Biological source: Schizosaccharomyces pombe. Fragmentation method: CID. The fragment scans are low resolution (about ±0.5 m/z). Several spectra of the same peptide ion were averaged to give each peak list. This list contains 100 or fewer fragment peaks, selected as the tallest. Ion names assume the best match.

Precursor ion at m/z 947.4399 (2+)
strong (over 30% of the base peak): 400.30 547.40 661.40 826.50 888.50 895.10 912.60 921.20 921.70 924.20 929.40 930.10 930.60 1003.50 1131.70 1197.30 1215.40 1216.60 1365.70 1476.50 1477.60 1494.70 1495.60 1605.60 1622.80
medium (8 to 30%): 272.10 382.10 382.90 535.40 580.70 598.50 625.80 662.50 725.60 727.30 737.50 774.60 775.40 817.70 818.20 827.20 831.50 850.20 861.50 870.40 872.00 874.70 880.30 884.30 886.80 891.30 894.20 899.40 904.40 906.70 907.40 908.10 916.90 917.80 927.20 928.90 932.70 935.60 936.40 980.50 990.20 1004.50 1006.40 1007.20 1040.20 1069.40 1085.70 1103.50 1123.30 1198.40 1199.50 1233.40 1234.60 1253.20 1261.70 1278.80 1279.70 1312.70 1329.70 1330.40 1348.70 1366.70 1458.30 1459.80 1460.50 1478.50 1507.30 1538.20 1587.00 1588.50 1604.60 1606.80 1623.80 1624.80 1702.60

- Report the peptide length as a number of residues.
  16 residues in total.

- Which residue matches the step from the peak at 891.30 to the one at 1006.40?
  The two peaks differ by 115.10; this matches aspartate (D), residue mass 115.03.

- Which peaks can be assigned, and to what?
  y2 +PR (272.10) | y3 +Q (400.30) | y4 +F (547.40) | y5 +N (661.40) | y6 +L (774.60) | y7 +N (888.50) | y8 +D (1003.50) | y9 +Q (1131.70) | y10 +F (1278.80) | y11 +S (1365.70) | y14^2+ +NGD (826.50) | b8 (891.30) | b9 +D (1006.40) | b13 (1494.70) | b14 +Q (1622.80) | y11-NH3 (1348.70) | b10-NH3 (1103.50) | b12-H2O (1329.70) | y5 iso1 (662.50) | y8 iso1 (1004.50) | y10 iso1 (1279.70) | y11 iso1 (1366.70) | b13 iso1 (1495.60) | b14 iso1 (1623.80)

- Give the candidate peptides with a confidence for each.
  ELNGDSFQDNLNFQPR (confidence 99%)

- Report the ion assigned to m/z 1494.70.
  Peak at m/z 1494.70, assigned b13: the first 13 residues (ELNGDSFQDNLNF), charge 1+.

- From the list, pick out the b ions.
  b8, b9, b13 and b14.

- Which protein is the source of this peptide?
  Spindle pole body protein ppc89 (ppc89, Q10218), residues 29 to 44.

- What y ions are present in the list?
  y2, y3, y4, y5, y6, y7, y8, y9, y10, y11 and y14.